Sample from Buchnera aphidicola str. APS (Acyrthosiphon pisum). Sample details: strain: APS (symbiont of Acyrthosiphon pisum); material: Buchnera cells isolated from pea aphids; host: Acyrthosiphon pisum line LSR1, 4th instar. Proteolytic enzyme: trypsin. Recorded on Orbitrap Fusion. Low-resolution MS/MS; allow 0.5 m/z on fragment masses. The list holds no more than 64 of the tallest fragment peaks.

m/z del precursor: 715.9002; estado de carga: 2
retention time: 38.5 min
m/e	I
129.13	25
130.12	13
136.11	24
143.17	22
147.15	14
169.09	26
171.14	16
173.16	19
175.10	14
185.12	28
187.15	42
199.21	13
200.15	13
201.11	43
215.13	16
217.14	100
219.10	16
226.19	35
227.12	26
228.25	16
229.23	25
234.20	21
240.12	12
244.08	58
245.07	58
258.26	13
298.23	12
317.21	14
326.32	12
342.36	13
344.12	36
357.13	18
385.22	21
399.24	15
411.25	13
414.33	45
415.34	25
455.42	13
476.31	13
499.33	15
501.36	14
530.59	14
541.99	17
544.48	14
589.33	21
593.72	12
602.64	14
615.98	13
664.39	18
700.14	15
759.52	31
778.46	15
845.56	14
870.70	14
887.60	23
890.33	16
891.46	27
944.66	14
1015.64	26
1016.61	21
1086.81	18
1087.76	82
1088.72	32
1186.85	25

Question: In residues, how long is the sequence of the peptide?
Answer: Length: 13 residues.

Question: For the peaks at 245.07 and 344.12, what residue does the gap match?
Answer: Delta = 99.05; match: valine (V) (residue mass 99.07).

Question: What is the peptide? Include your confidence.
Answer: MIVAEQGIIELSK [99%]

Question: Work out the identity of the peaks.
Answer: 147.15 y1 +K; 234.20 y2 +S; 476.31 y4 +EL; 589.33 y5 +I; 759.52 y7 +GI; 887.60 y8 +Q; 1087.76 y10 +AE; 1186.85 y11 +V; 245.07 b2 +MI; 344.12 b3 +V; 129.13 y1-H2O; 326.32 b3-H2O; 217.14 a2; 544.48 b5 or y10^2+; 1088.72 y10 13C

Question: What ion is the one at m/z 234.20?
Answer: m/z: 234.20 | Ion: y2 | Description: the last 2 residues (SK), charge 1+

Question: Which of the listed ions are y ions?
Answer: y1, y2, y4, y5, y7, y8, y10 and y11.

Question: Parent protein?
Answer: Cell division protein FtsZ (ftsZ, P57308), residues 143 to 155.